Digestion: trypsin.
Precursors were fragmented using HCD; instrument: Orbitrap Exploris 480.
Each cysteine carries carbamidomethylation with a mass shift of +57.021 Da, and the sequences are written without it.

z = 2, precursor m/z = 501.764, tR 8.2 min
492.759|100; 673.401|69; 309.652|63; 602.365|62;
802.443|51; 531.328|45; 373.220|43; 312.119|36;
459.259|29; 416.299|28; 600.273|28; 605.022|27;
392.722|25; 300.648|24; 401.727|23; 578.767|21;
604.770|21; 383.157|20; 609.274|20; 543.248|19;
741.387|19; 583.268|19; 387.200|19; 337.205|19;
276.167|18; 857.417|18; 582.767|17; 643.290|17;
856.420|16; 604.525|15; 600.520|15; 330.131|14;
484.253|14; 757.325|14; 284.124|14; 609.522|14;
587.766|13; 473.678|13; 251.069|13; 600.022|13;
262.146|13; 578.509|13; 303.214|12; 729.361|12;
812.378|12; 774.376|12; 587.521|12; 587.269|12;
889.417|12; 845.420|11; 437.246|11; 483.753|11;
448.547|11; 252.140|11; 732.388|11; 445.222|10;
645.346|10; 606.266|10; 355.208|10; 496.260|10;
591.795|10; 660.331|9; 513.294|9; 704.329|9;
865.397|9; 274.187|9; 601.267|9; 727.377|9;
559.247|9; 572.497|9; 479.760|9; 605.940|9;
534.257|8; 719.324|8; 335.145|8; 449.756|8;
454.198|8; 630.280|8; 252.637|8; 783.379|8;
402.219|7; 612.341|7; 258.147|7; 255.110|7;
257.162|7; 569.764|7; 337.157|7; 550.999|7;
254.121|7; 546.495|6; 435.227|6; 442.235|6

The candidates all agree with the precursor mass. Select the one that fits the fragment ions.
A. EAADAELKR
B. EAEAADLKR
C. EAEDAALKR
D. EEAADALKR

Option B. In terms of matched b and y ions, the counts are 5 for A, 10 for B, 8 for C and 7 for D.

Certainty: 0.99
What each peak is: {"303.214": "y2", "416.299": "y3", "531.328": "y4", "602.365": "y5", "673.401": "y6", "337.205": "y6 2+", "802.443": "y7", "401.727": "y7 2+", "437.246": "y8 2+", "330.131": "b3", "257.162": "y4-H2O 2+", "392.722": "y7-H2O 2+", "312.119": "b3-H2O", "383.157": "b4-H2O", "454.198": "b5-H2O", "492.759": "parent-H2O 2+"}